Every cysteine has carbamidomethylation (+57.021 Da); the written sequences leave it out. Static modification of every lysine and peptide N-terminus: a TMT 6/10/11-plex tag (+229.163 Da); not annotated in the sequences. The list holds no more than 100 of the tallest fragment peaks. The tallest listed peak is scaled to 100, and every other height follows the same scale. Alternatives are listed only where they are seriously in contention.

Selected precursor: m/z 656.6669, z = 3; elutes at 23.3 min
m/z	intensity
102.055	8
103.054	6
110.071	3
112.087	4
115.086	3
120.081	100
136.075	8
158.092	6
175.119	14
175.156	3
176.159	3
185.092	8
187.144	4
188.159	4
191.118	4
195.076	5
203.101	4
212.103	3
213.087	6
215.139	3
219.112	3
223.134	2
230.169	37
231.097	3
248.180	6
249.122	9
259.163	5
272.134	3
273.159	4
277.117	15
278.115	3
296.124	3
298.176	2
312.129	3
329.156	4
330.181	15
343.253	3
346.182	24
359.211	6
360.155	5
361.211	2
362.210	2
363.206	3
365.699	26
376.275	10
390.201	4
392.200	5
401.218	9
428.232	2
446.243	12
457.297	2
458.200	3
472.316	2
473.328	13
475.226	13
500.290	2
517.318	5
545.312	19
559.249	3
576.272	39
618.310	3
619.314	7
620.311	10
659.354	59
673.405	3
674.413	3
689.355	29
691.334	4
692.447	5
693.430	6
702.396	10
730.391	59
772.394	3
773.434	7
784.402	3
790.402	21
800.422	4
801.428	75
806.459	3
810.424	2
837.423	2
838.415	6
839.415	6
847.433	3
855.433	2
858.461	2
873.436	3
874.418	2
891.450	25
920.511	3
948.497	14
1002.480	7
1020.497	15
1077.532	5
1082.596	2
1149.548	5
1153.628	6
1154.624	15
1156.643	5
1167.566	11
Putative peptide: ESVNAAFETTLTEGNR
How sure: 99%
Close rivals: nothing close
Modifications: only the fixed ones; Error: -0.5 ppm; Explained intensity: 72%; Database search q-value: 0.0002; Taxon: Gallus gallus; Neutral mass: 1966.979 Da; Order not shown by the fragments: G14-N15
Ion assignments: y1+ +R = 175.119; y3+ +GN = 346.182; y4+ +E = 475.226; y5+ +T = 576.272; y6+ +L = 689.355; y7+ +T = 790.402; y8+ +T = 891.450; y9+ +E = 1020.497; y10+ +F = 1167.566; b1+ +E = 359.211; b2+ +S = 446.243; b3+ +V = 545.312; b4+ +N = 659.354; b5+ +A = 730.391; b6+ +A = 801.428; b7+ +F = 948.497; b8+ +E = 1077.532; y1-NH3+ = 158.092; y2-NH3+ = 272.134; y3-NH3+ = 329.156; y4-NH3+ = 458.200; y5-NH3+ = 559.249; y7-H2O+ = 772.394; y8-H2O+ = 873.436; y8-NH3+ = 874.418; y9-H2O+ = 1002.480; y10-H2O+ = 1149.548; b2-H2O+ = 428.232; b6-NH3+ = 784.402; a3+ = 517.318; a5+ = 702.396; a6+ = 773.434; internal TT-H2O = 185.092; internal TL-CO = 187.144; internal AF-CO = 191.118; internal TT = 203.101; internal ET-H2O = 213.087; internal TL = 215.139; internal AF = 219.112; internal ET = 231.097; internal FE-CO = 249.122; internal FE = 277.117; E immonium = 102.055; R-NH3 immonium = 112.087; F immonium = 120.081; tag ion = 230.169

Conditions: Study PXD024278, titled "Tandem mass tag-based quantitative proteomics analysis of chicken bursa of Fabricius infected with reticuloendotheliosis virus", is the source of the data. Taxon: Gallus gallus. Conditions of this sample: strain: specific-pathogen-free chicken; material: bursa of Fabricius; fraction: 5. Proteolytic enzyme: trypsin. Measured on Q Exactive Plus (HCD).